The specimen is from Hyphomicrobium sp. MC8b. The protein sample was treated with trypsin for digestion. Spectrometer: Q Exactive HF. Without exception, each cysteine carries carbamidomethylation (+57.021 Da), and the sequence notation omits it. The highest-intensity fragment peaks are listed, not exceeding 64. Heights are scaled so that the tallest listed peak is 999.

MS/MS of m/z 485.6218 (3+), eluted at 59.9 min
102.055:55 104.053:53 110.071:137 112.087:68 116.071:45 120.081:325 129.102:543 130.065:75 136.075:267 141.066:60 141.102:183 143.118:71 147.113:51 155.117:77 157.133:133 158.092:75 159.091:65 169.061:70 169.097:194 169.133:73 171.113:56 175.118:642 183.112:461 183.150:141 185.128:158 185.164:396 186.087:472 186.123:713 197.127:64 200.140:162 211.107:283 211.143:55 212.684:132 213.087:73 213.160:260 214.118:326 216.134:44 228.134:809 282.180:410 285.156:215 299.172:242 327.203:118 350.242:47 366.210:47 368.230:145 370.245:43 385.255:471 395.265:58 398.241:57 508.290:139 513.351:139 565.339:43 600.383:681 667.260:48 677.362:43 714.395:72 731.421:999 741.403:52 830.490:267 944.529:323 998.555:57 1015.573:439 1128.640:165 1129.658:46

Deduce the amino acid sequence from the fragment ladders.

The uncharged mass of the precursor at m/z 485.6218 (3+) is 1453.844 Da.

y series, read from the C-terminus, beginning at water plus a proton (19.018):
y1 175.118: +156.100 = R
y3 385.255: +210.137 = a gap (could be L/I + P, in either order)
y4 513.351: +128.096 = K
y5 600.383: +87.032 = S
y6 731.421: +131.038 = M
y7 830.490: +99.069 = V
y8 944.529: +114.039 = N
y9 1015.573: +71.044 = A
y10 1128.640: +113.067 = L/I
What is left from the last y ion to MH+: 326.21 = an unresolved gap

b ions: N-terminus first, starting mass one proton (1.007):
b2 228.134: +227.127 = a gap (could be A + R, or L/I + N, or Q + V, in either order)
b3 327.203: +99.069 = V

Combined: [gap 227.127]VLANVMSK[gap 210.137]R. These steps give only the mass of each gap. Read L as L or I.

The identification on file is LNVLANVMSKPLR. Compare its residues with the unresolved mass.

LN weighs 227.127, for the gap of 227.127.
PL weighs 210.137, for the gap of 210.137.
The peptide's calculated mass is 1453.844 Da.

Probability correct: 0.99
Ions assigned: immonium M 104.053, immonium R-NH3 112.087, internal LA-CO 157.133, y1-NH3 158.092, y1 175.118, internal PL-CO 183.150, internal LA 185.128, internal VL-CO 185.164, internal AN 186.087, internal NV-CO 186.123, a2 200.140, b2-NH3 211.107, internal PL 211.143, internal VL 213.160, internal NV 214.118, internal SK 216.134, b2 228.134, internal ANV 285.156, internal LAN 299.172, b3 327.203, y6 2+ 366.210, y3-NH3 368.230, y3 385.255, internal NVLA 398.241, y9 2+ 508.290, y4 513.351, y5 600.383, y6-NH3 714.395, y6 731.421, y7 830.490, y8 944.529, y9-NH3 998.555, y9 1015.573, y10 1128.640